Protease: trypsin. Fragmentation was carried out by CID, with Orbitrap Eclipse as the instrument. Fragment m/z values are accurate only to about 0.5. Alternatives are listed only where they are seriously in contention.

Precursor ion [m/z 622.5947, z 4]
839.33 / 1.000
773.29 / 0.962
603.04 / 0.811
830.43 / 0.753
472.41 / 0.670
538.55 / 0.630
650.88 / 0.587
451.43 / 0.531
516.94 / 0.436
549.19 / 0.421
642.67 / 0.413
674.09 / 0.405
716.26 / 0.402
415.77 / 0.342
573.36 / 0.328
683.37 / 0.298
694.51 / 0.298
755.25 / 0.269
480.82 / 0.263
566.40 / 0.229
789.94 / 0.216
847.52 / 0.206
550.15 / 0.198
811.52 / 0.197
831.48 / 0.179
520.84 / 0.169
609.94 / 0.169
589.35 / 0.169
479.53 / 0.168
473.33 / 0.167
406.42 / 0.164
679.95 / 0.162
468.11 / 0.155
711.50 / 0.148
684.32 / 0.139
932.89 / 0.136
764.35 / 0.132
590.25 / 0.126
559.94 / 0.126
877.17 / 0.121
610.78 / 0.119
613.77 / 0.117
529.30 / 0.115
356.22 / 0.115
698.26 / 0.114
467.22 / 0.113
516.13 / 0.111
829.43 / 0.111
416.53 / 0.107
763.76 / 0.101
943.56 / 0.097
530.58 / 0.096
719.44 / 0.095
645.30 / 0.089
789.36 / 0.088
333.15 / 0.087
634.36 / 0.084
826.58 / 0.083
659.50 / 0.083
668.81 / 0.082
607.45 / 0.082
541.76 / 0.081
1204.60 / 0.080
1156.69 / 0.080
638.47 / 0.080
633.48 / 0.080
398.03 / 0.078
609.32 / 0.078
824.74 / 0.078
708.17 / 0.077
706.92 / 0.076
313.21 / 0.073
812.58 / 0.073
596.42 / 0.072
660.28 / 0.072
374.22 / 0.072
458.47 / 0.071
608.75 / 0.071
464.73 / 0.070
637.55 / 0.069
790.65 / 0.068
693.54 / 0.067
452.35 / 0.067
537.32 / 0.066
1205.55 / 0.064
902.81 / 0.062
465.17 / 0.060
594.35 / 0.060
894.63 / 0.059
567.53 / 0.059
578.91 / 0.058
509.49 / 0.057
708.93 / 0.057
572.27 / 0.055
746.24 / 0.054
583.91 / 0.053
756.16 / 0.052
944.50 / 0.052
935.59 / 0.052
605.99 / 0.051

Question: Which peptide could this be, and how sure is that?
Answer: [+304.2071]-YSQFINFPIYVWSSK[+304.2071]
Match probability: 0.99

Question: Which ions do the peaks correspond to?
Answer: y3(2+) at 313.21, y4(2+) at 406.42, y1 at 451.43, y1 isotope at 452.35, y2 at 538.55, b7(2+) at 603.04, y3-18 at 607.45, y8(2+) at 642.67, b3 at 683.37, b3 isotope at 684.32, y9(2+) at 716.26, y10(2+) at 773.29, b10(2+) at 789.36, y4 at 811.52, y4 isotope at 812.58, y11(2+) at 829.43, b4 at 830.43, b4 isotope at 831.48, b11(2+) at 839.33, b5 at 943.56, b5 isotope at 944.50, b7 at 1204.60, b7 isotope at 1205.55

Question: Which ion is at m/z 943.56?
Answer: What appears at m/z 943.56 is b5, namely the first 5 residues (YSQFI), charge 1+.

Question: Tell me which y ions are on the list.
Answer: y1, y2, y3, y4, y8, y9, y10 and y11.

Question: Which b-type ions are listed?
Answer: b3, b4, b5, b7, b10 and b11.